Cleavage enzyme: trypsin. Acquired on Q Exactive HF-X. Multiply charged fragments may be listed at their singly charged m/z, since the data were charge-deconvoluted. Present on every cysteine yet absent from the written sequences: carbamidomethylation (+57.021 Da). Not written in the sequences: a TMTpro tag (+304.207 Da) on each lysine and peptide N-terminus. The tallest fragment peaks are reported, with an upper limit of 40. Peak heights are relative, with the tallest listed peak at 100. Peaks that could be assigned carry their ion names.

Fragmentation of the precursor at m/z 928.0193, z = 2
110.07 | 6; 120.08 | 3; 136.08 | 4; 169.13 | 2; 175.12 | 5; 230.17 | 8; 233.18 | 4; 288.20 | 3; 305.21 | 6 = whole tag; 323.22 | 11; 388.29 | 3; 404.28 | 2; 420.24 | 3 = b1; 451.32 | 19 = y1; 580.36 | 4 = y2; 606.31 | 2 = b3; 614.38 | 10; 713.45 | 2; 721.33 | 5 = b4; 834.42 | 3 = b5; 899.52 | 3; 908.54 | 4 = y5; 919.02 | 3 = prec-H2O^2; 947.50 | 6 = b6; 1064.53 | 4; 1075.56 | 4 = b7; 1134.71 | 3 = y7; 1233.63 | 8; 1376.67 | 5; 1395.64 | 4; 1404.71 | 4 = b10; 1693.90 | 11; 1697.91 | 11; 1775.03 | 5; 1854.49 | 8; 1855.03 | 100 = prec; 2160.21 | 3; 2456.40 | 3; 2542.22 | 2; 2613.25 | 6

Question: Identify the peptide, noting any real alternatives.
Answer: DADDLIQSLEK [0.99]

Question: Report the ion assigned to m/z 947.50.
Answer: The signal at m/z 947.50 is annotated b6: the first 6 residues (DADDLI), charge 1+.

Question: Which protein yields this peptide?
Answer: Partner of Y14 and mago (PYM1, A0A9F5IQA9), residues 118 to 128.

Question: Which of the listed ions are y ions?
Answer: y1, y2, y5 and y7.